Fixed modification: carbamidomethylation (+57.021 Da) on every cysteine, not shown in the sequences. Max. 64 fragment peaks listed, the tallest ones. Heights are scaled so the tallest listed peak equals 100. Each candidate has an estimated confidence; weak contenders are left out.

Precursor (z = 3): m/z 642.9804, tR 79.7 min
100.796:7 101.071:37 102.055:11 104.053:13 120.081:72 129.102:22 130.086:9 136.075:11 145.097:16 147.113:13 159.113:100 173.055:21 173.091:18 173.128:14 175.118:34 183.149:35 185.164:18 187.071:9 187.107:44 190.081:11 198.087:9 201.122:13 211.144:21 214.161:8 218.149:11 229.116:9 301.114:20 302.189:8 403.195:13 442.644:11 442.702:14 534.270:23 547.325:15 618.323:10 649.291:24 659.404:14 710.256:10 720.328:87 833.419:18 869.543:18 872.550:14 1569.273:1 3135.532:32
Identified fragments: E immonium at 102.055 | M immonium at 104.053 | F immonium at 120.081 | a(2) at 159.113 | int. SI-CO at 173.128 | y(1) at 175.118 | int. AD at 187.071 | b(2) at 187.107 | int. SI at 201.122 | int. EV at 229.116 | b(4)-H2O at 403.195 | y(4) at 534.270 | y(5) at 649.291 | y(6) at 720.328 | y(7) at 833.419
Candidates:
  SVFSIMVNDTIADEVMR 90%
PTMs: none
Molecular formula: C82H135N21O28S2
Theoretical neutral mass: 1925.9227 Da
Error: -1.7 ppm
Share of listed intensity explained: 53%

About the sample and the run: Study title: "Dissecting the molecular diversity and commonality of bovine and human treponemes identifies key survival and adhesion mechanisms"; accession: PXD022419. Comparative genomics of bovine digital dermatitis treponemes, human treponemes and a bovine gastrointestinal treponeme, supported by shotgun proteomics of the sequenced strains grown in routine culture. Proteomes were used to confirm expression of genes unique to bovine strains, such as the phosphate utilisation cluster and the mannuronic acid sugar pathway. The sample: material: cell pellet. Proteins were subjected to digestion with trypsin. Instrument | Q Exactive.